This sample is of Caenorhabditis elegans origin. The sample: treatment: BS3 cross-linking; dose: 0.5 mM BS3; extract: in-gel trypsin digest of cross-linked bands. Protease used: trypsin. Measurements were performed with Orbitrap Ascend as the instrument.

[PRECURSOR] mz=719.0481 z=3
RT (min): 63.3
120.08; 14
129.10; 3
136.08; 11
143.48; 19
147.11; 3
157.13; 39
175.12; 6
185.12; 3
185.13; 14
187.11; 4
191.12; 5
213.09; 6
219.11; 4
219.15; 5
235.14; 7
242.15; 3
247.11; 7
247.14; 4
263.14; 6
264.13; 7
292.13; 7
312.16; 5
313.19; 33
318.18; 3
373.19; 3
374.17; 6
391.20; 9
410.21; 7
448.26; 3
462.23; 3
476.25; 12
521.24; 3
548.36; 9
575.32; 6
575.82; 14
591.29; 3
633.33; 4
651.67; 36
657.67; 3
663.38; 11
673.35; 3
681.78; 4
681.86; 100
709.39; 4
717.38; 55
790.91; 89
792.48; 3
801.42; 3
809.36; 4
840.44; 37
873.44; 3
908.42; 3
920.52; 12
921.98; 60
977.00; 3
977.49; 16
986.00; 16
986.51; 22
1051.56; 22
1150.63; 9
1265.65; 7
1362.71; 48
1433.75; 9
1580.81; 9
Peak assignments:
175.12  y1 +R
548.36  y4 +FLL
663.38  y5 +D
920.52  y7 +EK
1051.56  y8 +M
1150.63  y9 +V
575.82  y9^2+
1265.65  y10 +D
633.33  y10^2+
1362.71  y11 +P
681.86  y11^2+
1433.75  y12 +A
717.38  y12^2+
1580.81  y13 +F
790.91  y13^2+
840.44  y14^2+ +V
921.98  y15^2+ +Y
986.00  y16^2+ +Q
657.67  y16^3+
185.13  b2 +AI
313.19  b3 +Q
476.25  b4 +Y
575.32  b5 +V
673.35  y11-NH3^2+
977.00  y16-H2O^2+
977.49  y16-NH3^2+
873.44  b8-NH3
157.13  a2
448.26  a4
191.12  internal-FA-CO
213.09  internal-PD
219.11  internal-FA
219.15  internal-VF-CO
235.14  internal-YV-CO
242.15  internal-IQ
247.14  internal-VF
263.14  internal-YV
264.13  internal-QY-CO
292.13  internal-QY
312.16  internal-PDV
318.18  internal-VFA
391.20  internal-QYV
410.21  internal-YVF
120.08  Imm-F
136.08  Imm-Y
986.51  y16^2+ isotope
Rank 1: AIQYVFAPDVMEKDFLLR [0.99]
Chemical formula: C101H155N23O27S
Calculated monoisotopic mass: 2154.1183 Da
Precursor error: +1.9 ppm
Matched intensity: 87%
Protein: Condensin complex subunit 1 (dpy-28, Q9U2M1)
Residues the ladder does not order: A1-I2, E12-K13, F15-L17